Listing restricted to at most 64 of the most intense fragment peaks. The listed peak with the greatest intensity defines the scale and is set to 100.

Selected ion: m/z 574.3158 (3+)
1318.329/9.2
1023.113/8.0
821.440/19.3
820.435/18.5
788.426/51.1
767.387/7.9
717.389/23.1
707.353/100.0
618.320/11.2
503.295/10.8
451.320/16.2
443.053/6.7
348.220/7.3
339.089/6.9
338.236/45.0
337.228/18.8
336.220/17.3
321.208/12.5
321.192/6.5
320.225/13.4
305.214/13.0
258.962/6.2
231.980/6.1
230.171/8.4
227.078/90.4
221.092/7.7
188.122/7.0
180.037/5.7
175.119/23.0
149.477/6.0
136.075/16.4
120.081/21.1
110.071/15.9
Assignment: [TMTpro]-GETDIIAVDNLTR
Reliability: very strong, 99%
Runners-up: -
Modified residues: a TMTpro tag on the N-terminus; Formula: C67[13C]7H126N18[15N]2O26; Calculated monoisotopic mass: 1719.9328 Da; Error: -4.2 ppm; Neutral mass: 1719.926 Da
Fragment ions: 175.12 y1 | 503.30 y4 | 618.32 y5 | 717.39 y6 | 788.43 y7 | 707.35 b4 | 820.44 b5 | 305.21 tag ion | 821.44 b5 M+1

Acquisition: Digested with trypsin. Data were collected on Orbitrap Exploris 480. Fragment peaks have been charge-reduced to 1+ wherever their charge could be determined.